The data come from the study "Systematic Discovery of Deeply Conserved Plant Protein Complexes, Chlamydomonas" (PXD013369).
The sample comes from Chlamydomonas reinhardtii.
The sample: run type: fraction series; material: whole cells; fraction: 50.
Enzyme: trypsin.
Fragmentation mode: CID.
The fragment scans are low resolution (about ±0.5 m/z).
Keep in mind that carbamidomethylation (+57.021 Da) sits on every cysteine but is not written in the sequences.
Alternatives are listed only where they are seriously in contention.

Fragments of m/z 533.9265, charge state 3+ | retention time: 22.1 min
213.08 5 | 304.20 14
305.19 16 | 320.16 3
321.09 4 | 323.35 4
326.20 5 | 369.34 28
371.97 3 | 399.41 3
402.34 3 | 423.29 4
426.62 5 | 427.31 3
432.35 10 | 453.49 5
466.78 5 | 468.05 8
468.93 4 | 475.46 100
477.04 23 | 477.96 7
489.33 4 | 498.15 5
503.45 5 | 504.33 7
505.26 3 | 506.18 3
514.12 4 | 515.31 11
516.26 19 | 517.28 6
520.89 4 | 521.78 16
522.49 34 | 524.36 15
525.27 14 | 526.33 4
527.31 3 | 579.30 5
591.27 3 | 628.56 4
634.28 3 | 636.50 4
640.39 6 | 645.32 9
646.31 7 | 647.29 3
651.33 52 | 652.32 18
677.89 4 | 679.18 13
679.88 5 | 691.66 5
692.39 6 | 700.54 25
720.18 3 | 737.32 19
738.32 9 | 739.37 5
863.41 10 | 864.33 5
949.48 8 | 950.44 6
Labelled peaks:
737.32  y6
369.34  y6^2+
949.48  y8 +PD
475.46  y8^2+
522.49  b5
651.33  b6 +E
326.20  b6^2+
863.41  b8 +PD
432.35  b8^2+
304.20  b3-H2O
305.19  b3-NH3
504.33  b5-H2O
505.26  b5-H2O isotope
652.32  b6 isotope
738.32  y6 isotope
864.33  b8 isotope
950.44  y8 isotope
Suggested sequence: LHATVEPDPNSEYK (0.99)
Molecular formula: C70H106N18O25
Theoretical neutral mass: 1598.7577 Da
Mass error: +0.0 ppm
Share of listed intensity explained: 52%
Bond coverage: 3 of 13
Protein match: MHD domain-containing protein (CHLRE_02g146600v5, A0A2K3E3P6)
Protein positions: 303-316
Taxon: Chlamydomonas reinhardtii
Order not shown by the fragments: L1-V5, P7-D8, P9-K14